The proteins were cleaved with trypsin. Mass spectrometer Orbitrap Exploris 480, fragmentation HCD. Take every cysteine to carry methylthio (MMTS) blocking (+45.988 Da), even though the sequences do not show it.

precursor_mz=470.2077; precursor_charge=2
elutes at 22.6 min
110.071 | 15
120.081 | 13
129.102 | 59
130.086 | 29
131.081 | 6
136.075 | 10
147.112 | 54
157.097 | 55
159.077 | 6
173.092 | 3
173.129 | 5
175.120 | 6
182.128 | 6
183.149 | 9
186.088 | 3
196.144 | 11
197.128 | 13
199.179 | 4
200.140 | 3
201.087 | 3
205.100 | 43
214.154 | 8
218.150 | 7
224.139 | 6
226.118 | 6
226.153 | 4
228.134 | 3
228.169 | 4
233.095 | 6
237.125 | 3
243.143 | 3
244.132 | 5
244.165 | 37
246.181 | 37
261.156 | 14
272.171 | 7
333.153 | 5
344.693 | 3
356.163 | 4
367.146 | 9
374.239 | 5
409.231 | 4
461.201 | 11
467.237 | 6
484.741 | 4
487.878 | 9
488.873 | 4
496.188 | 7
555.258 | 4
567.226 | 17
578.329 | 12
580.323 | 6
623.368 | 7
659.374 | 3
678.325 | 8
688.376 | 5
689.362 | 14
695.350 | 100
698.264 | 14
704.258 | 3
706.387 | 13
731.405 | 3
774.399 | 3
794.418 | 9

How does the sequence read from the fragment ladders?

Precursor m/z 470.2077, charge 2+, neutral mass 938.401 Da.

y series read C-terminus first; origin at water plus a proton (19.018):
y1 147.112: +128.094 = K
y2 218.150: +71.038 = A
y3 367.146: +148.996 = C(+45.99)
y4 496.188: +129.042 = E
y5 567.226: +71.038 = A
y6 698.264: +131.038 = M
Remainder from the last y ion to MH+: 241.14 = a gap consistent with L/I + Q

That gives [241.14]MAECAK; these steps do not settle the rest.

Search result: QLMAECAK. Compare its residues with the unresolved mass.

QL accounts for the 241.14 gap (calc. 241.143).
Peptide mass: 938.402 Da (calculated).

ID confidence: 0.99
Interpreted peaks: 129.102: y1-H2O, 147.112: y1, 130.086: y1-NH3, 567.226: y5, 698.264: y6, 461.201: p-H2O²⁺, 367.146: y3, 214.154: a2, 496.188: y4, 218.150: y2, 224.139: b2-H2O, 356.163: b3-NH3, 555.258: b5-H2O, 704.258: b6-H2O, 200.140: y2-H2O